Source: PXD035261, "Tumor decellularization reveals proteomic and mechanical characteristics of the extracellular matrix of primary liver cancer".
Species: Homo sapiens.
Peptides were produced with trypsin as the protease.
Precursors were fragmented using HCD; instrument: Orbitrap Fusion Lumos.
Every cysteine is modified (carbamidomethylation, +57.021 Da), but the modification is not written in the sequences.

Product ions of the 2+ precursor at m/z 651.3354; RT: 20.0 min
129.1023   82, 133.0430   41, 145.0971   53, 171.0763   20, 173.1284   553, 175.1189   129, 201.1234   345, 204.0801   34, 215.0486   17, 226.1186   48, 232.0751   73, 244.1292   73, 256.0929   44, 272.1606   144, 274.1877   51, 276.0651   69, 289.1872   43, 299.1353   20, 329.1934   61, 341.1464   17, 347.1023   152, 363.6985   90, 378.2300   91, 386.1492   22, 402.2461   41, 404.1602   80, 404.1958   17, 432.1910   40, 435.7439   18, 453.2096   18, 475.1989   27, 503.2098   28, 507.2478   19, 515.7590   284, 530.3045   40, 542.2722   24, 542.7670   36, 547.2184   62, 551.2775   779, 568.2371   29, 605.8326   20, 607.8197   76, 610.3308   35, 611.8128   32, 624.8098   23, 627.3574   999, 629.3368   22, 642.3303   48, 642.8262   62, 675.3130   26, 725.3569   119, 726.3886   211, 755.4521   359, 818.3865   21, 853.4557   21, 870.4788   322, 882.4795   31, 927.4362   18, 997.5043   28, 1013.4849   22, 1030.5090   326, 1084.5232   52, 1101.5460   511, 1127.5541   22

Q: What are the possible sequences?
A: SIACDKPQQVR (secure, 99%)

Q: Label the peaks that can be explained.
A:
immonium C(cam): 133.0430
a2: 173.1284
y1: 175.1189
b2: 201.1234
internal AC-CO: 204.0801
internal PQ: 226.1186
internal AC: 232.0751
internal DK: 244.1292
b3: 272.1606
y2: 274.1877
internal CD: 276.0651
internal ACD: 347.1023
y6++: 378.2300
y3: 402.2461
internal CDK: 404.1602
a4: 404.1958
b4: 432.1910
y7++: 435.7439
internal ACDK: 475.1989
y8-NH3++: 507.2478
y8++: 515.7590
y4: 530.3045
y9-H2O++: 542.2722
y9-NH3++: 542.7670
b5: 547.2184
y9++: 551.2775
y10++: 607.8197
y5-NH3: 610.3308
y5: 627.3574
precursor-H2O++: 642.3303
precursor-NH3++: 642.8262
b6: 675.3130
y6: 755.4521
y7-NH3: 853.4557
y7: 870.4788
y8-NH3: 1013.4849
y8: 1030.5090
y9-NH3: 1084.5232
y9: 1101.5460
b10: 1127.5541

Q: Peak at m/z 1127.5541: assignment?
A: At m/z 1127.5541 the ion is b10, which denotes the first 10 residues (SIACDKPQQV), charge 1+.

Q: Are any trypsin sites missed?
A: None were missed.